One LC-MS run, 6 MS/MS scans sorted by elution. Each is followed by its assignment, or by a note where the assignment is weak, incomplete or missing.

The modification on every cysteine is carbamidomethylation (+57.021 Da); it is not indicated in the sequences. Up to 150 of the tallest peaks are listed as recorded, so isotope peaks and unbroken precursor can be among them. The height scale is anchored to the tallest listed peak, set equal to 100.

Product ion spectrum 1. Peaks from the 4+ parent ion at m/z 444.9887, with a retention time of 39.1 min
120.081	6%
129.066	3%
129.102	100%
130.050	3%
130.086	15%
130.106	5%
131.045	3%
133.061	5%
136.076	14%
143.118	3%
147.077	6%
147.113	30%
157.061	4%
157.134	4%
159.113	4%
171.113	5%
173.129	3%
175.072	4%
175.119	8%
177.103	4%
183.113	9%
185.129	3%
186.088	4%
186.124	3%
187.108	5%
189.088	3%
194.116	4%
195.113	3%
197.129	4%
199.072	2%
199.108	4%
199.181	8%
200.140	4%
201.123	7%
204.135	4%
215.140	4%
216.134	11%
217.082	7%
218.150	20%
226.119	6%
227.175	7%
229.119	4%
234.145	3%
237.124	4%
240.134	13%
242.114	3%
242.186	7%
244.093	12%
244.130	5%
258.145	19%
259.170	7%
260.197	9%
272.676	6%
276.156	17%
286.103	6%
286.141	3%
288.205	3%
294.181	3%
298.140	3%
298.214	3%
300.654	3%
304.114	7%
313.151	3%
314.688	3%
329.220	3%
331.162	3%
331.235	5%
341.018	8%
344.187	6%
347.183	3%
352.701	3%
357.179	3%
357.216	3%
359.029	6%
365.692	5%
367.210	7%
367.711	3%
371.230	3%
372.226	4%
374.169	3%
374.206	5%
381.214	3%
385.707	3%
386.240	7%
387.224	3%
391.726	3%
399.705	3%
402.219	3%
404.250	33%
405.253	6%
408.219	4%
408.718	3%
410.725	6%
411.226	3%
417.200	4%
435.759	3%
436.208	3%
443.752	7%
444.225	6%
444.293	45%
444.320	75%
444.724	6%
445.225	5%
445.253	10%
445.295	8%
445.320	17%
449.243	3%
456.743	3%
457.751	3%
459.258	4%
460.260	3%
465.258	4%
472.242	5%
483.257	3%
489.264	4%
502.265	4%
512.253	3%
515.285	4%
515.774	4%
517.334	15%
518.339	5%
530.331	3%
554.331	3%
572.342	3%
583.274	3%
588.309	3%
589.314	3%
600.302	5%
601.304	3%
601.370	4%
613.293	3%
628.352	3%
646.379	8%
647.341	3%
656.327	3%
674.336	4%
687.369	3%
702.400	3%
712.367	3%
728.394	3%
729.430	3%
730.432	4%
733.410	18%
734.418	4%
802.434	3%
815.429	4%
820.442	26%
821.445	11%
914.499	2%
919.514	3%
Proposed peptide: (carb)-SKDKLDQVSSEIKEK
Match confidence: high, 99%
PTMs: carbamylation on the N-terminus
Monoisotopic mass: 1775.9265 Da
Ions assigned: y_1-H2O at 129.10; y_1-NH3 at 130.09; y_1-H2O isotope at 130.11; b_1 at 131.05; y_1 at 147.11; y_3-NH3 2+ at 194.12; y_5 3+ at 216.13; b_2-NH3 at 242.11; b_6 3+ at 244.13; y_2-H2O at 258.15; y_4 2+ at 259.17; y_2 at 276.16; internal SSE-H2O at 286.10; internal SSE at 304.11; y_5-H2O 2+ at 314.69; b_6-NH3 2+ at 357.18; internal DKL at 357.22; b_6 2+ at 365.69; y_6 2+ at 367.21; y_6 2+ isotope at 367.71; internal EIK at 371.23; internal KDK at 372.23; b_3 at 374.17; y_3-H2O at 386.24; y_3-NH3 at 387.22; y_3 at 404.25; y_3 isotope at 405.25; y_7 2+ at 410.73; y_7 2+ isotope at 411.23; internal SSEI at 417.20; internal DKLD at 472.24; b_4 at 502.27; y_9-H2O 2+ at 515.29; y_9-NH3 2+ at 515.77; y_4 at 517.33; y_4 isotope at 518.34; y_5 at 646.38; y_12 2+ at 702.40; b_6-H2O at 712.37; y_6 at 733.41; y_6 isotope at 734.42; y_7-H2O at 802.43; y_14-NH3 2+ at 815.43; y_7 at 820.44; y_7 isotope at 821.45; y_8 at 919.51

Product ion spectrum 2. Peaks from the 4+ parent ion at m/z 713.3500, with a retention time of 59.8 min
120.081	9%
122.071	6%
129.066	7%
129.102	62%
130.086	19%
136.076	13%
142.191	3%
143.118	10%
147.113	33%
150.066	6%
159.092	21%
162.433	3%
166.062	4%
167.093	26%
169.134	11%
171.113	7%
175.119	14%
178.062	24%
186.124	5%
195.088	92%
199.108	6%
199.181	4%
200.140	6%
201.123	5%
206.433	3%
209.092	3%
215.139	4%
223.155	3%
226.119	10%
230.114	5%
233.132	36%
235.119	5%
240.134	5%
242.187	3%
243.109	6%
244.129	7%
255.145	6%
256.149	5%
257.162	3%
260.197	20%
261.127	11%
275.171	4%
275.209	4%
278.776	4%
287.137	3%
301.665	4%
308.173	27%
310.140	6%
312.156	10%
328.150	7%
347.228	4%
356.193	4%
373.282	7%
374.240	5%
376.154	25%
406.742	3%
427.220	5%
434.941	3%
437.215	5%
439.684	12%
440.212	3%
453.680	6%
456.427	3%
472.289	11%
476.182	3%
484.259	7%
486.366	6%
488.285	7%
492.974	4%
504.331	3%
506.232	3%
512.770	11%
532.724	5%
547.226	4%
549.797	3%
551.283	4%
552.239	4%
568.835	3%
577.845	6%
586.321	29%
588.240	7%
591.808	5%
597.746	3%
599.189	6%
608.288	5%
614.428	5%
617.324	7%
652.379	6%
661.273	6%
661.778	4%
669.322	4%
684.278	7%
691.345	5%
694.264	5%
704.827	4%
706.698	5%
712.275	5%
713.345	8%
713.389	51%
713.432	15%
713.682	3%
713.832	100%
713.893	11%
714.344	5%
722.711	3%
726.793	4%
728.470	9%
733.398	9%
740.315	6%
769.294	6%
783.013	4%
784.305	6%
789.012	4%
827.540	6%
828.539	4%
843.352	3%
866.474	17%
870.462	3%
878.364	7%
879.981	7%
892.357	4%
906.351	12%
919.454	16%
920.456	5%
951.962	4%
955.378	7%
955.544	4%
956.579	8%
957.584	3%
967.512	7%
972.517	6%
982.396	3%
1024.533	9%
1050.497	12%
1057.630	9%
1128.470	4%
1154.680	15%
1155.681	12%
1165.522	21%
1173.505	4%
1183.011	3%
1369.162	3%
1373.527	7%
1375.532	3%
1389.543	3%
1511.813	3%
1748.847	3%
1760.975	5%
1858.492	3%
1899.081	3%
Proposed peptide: GHIEDCGHWTQMDKPTEVNQILIK as its M+1 isotope
Match confidence: fairly high, 90%
PTMs: only the fixed ones
Monoisotopic mass: 2848.3636 Da
Ions assigned: y_1-H2O at 129.10; y_1-NH3 at 130.09; y_1 at 147.11; imm. W at 159.09; a_2 at 167.09; b_2 at 195.09; y_2-H2O at 242.19; y_2 at 260.20; b_3 at 308.17; internal PTE-H2O at 310.14; internal PTE at 328.15; internal NQI at 356.19; y_3 at 373.28; internal PTEV at 427.22; b_4 at 437.22; b_8 2+ at 453.68; internal TQMD at 476.18; y_4 at 486.37; b_5 at 552.24; y_10-H2O 2+ at 568.84; y_10 2+ at 577.85; b_10-H2O 2+ at 588.24; y_5 at 614.43; b_11 2+ at 661.27; b_11 2+ isotope at 661.78; internal PTEVNQ at 669.32; b_6-H2O at 694.26; b_12 2+ at 726.79; y_6 at 728.47; b_7 at 769.29; b_13 2+ at 784.31; y_7 at 827.54; y_7 isotope at 828.54; a_8 at 878.36; b_8 at 906.35; y_8 at 956.58; y_8 isotope at 957.58; y_16 2+ at 972.52; y_9 at 1057.63; y_10 at 1154.68; y_10 isotope at 1155.68; b_20-H2O 2+ at 1173.51; y_13-NH3 at 1511.81

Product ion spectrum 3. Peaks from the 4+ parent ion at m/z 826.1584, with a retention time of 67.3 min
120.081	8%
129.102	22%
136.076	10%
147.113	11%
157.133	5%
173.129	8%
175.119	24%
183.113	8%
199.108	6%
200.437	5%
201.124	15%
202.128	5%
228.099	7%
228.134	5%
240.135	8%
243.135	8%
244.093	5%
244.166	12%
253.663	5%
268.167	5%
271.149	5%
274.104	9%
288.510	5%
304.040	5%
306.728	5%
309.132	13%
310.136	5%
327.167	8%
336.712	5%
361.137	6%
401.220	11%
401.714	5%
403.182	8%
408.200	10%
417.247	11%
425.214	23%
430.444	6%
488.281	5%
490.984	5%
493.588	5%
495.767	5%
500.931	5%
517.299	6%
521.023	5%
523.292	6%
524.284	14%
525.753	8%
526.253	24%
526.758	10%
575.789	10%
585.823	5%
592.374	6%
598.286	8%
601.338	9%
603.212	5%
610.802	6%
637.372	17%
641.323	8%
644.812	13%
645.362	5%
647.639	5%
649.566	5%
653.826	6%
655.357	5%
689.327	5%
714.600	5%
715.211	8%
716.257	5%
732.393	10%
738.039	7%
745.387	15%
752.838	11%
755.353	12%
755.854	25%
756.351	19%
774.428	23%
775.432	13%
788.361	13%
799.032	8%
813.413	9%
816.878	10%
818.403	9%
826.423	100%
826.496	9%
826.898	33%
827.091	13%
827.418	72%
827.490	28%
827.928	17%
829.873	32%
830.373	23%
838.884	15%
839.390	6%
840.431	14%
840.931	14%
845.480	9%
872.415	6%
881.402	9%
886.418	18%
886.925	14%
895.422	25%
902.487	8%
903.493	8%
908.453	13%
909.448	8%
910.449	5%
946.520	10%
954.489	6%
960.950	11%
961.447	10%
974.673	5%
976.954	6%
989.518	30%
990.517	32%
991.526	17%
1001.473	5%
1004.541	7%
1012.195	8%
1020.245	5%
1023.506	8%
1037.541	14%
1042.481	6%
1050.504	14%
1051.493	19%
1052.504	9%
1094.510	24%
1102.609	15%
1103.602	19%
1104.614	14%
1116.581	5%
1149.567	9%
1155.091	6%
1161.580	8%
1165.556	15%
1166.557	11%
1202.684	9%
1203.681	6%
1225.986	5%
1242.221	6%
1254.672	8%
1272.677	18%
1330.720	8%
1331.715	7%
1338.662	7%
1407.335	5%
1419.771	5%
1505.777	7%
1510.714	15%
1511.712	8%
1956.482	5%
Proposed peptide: GNHVIRDEEVSSADISSSSEVISQHLVSYR as its M+1 isotope
Match confidence: fairly high, 90%
PTMs: none
Monoisotopic mass: 3299.6018 Da
Ions assigned: imm. Y at 136.08; y_1 at 175.12; internal SAD at 274.10; b_3 at 309.13; b_3 isotope at 310.14; internal SSAD at 361.14; internal EVSS at 403.18; b_4 at 408.20; y_3 at 425.21; y_4 at 524.28; b_9 2+ at 525.75; b_9 2+ isotope at 526.25; b_9 2+ 2nd isotope at 526.76; y_10 2+ at 601.34; y_5 at 637.37; b_13-NH3 2+ at 689.33; b_14 2+ at 755.35; b_14 2+ isotope at 755.85; b_14 2+ 2nd isotope at 756.35; y_6 at 774.43; y_6 isotope at 775.43; y_7 at 902.49; y_7 isotope at 903.49; b_19-H2O 2+ at 976.95; y_8 at 989.52; y_8 isotope at 990.52; y_8 2nd isotope at 991.53; b_9 at 1050.50; y_9 at 1102.61; b_10 at 1149.57; y_11 at 1330.72; y_11 isotope at 1331.72

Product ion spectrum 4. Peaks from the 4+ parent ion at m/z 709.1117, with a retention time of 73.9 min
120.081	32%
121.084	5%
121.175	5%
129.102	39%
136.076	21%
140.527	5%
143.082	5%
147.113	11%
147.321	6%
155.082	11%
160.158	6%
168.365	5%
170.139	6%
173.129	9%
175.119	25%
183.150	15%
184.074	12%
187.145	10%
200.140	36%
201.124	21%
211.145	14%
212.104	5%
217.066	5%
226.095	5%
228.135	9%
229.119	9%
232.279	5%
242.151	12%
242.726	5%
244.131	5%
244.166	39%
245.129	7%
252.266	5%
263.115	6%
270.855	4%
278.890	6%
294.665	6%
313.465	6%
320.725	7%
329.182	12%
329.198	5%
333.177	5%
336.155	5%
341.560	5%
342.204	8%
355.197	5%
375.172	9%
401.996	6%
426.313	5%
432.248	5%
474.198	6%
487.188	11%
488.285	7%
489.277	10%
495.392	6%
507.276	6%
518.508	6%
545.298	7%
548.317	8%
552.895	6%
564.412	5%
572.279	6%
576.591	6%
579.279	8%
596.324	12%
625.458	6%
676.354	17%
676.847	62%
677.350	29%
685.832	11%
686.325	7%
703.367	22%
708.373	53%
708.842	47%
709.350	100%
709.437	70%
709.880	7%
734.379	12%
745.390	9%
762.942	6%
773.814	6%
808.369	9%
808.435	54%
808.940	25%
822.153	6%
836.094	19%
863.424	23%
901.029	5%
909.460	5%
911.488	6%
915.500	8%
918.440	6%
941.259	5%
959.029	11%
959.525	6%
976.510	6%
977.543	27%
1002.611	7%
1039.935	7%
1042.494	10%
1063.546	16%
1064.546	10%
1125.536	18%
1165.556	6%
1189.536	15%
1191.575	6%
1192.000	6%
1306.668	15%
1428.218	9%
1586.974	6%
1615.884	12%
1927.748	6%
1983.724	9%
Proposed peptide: GALSPGGFDDSTLPLVDKSLEGEKTGSR
Match confidence: high, 99%
PTMs: none
Monoisotopic mass: 2832.4141 Da
Ions assigned: imm. F at 120.08; imm. F isotope at 121.08; y_1 at 175.12; internal PGG at 212.10; b_3 at 242.15; y_2-NH3 at 245.13; b_4 at 329.18; internal LSPG at 355.20; internal PGGFD at 474.20; y_5 at 548.32; y_11 2+ at 596.32; y_13 2+ at 703.37; y_7 at 734.38; y_15 2+ at 808.44; y_15 2+ isotope at 808.94; y_8 at 863.42; y_17 2+ at 915.50; y_18 2+ at 959.03; y_18 2+ isotope at 959.53; y_9 at 976.51; y_10 at 1063.55; y_10 isotope at 1064.55; y_12 at 1306.67; y_15 at 1615.88

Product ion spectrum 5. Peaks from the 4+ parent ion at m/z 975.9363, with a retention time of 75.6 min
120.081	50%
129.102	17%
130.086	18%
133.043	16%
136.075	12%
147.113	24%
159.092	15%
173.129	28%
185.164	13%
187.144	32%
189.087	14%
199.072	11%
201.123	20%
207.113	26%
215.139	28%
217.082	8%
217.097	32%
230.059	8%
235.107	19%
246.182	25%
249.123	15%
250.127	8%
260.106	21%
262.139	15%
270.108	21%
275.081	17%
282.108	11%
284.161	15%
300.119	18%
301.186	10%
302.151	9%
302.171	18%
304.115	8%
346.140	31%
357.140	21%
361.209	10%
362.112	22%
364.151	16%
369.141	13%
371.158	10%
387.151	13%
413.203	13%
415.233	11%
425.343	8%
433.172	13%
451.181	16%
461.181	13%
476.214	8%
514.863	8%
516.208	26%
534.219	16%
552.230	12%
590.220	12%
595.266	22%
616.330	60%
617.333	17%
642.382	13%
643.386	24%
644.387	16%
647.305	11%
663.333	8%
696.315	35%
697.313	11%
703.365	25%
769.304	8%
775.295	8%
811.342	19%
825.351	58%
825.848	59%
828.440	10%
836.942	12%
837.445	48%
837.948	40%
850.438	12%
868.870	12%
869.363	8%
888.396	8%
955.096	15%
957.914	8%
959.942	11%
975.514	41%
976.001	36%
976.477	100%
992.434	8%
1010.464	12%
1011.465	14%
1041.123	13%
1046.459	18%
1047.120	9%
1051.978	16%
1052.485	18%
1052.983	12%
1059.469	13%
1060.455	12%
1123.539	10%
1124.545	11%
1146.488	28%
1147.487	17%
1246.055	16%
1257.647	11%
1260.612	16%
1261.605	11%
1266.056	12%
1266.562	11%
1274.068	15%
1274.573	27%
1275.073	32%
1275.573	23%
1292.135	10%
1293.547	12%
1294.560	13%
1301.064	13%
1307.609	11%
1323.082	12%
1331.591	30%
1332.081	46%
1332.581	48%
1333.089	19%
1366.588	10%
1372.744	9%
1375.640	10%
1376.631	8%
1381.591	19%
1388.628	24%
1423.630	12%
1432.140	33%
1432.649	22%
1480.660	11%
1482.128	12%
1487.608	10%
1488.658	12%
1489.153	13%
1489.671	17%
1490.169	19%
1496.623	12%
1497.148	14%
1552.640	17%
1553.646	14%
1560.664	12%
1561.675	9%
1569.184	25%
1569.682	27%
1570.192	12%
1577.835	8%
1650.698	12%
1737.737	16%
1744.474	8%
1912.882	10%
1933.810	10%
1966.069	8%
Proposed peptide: FSESTIVCNSLDGSNWGQEQREDHLCFSPGSEVK as its M+1 isotope
Match confidence: low, 60%
Other contenders: FSESTIVCNSLDGSN(deam)WGQEQREDHLCFSPGSEVK (very low, 15%); FSESTIVCNSLDGSNWGQEQ(deam)REDHLCFSPGSEVK (very low, 5%); anything else (very low, 20%)
Ions assigned for the leading candidate: imm. F at 120.08; y_1-H2O at 129.10; y_1-NH3 at 130.09; imm. C(cam) at 133.04; y_1 at 147.11; imm. W at 159.09; a_2 at 207.11; b_2-H2O at 217.10; b_2 at 235.11; y_2 at 246.18; internal STI-H2O at 284.16; internal STI at 302.17; internal SES at 304.12; b_3-H2O at 346.14; internal CNS at 362.11; b_3 at 364.15; internal PGSE at 371.16; b_4-H2O at 433.17; b_4 at 451.18; internal VCNS at 461.18; b_5-H2O at 534.22; b_5 at 552.23; y_6 at 616.33; y_6 isotope at 617.33; b_6-H2O at 647.31; y_7 at 703.37; y_8 at 850.44; y_9-H2O at 992.43; y_9 at 1010.46; y_9 isotope at 1011.47; y_18 2+ at 1051.98; y_18 2+ isotope at 1052.49; y_18 2+ 2nd isotope at 1052.98; y_10 at 1123.54; y_10 isotope at 1124.55; y_11 at 1260.61; y_11 isotope at 1261.61; y_22 2+ at 1274.07; y_22 2+ isotope at 1274.57; y_22 2+ 2nd isotope at 1275.07; y_22 2+ 3rd isotope at 1275.57; y_23-NH3 2+ at 1323.08; y_23 2+ at 1331.59; y_12 at 1375.64; y_12 isotope at 1376.63; y_26 2+ at 1488.66; y_26 2+ isotope at 1489.15

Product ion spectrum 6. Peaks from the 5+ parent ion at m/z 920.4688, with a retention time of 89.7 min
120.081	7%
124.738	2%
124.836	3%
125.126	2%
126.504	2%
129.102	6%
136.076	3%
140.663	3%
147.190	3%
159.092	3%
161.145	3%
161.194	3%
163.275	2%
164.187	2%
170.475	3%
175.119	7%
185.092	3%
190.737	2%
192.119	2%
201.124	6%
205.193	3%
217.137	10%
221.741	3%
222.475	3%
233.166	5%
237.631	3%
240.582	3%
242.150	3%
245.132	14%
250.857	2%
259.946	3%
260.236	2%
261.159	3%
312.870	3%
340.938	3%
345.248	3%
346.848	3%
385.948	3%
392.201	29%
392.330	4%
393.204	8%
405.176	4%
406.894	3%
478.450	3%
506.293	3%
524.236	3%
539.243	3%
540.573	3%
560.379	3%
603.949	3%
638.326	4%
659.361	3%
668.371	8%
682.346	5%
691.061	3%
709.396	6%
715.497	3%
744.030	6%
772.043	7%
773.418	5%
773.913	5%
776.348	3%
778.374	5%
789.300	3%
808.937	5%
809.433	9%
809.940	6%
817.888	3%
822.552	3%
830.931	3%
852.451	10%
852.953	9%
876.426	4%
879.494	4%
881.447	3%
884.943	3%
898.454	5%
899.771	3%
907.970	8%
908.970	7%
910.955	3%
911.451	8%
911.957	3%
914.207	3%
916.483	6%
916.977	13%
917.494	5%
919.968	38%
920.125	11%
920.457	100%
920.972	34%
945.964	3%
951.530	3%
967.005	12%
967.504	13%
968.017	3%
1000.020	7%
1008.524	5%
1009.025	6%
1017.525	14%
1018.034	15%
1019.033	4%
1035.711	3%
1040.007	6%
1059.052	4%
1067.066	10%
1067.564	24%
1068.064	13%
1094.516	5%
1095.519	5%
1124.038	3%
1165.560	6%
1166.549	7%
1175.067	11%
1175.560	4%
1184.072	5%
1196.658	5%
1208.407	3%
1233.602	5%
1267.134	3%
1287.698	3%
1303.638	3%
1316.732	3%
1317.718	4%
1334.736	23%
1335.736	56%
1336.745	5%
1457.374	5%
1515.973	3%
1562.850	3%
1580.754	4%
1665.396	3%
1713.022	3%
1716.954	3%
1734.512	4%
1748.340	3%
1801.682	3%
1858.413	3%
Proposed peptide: KNREELDKYWSQQIEESTTVVTTQSAEVGAAETTLTELRR as its M+1 isotope
Match confidence: very low, 35%
Other contenders: KN(deam)REELDKYWSQQIEESTTVVTTQSAEVGAAETTLTELRR (very low, 15%); anything else (low, 50%)
The extra dalton could be deamidation or an isotope peak.
Ions assigned for the leading candidate: imm. Y at 136.08; imm. W at 159.09; y_1 at 175.12; y_12 2+ at 659.36; y_14 2+ at 773.42; y_15 2+ at 808.94; y_15 2+ isotope at 809.43; y_15 2+ 2nd isotope at 809.94; y_16 2+ at 852.45; y_16 2+ isotope at 852.95; y_17-NH3 2+ at 907.97; y_17 2+ at 916.48; y_17 2+ isotope at 916.98; y_18 2+ at 967.01; y_18 2+ isotope at 967.50; y_19-H2O 2+ at 1008.52; y_19-H2O 2+ isotope at 1009.03; y_19 2+ at 1017.53; y_19 2+ isotope at 1018.03; y_20 2+ at 1067.07; y_20 2+ isotope at 1067.56; y_20 2+ 2nd isotope at 1068.06; b_18-H2O 2+ at 1124.04; b_19-NH3 2+ at 1175.07; b_19-NH3 2+ isotope at 1175.56; y_12 at 1317.72

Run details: Sample source (organism): Homo sapiens. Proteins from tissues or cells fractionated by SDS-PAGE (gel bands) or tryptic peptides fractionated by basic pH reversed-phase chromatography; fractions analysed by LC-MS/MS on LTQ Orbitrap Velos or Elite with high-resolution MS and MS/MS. Recorded for this sample: clinical group: histologically normal; time: fetal; material: liver; extract: basic reversed-phase peptide fractionation; method: basic reversed-phase fractionation, LTQ Orbitrap Elite; fraction: 08. Peptides were produced with trypsin as the protease. Peptides were fragmented with HCD.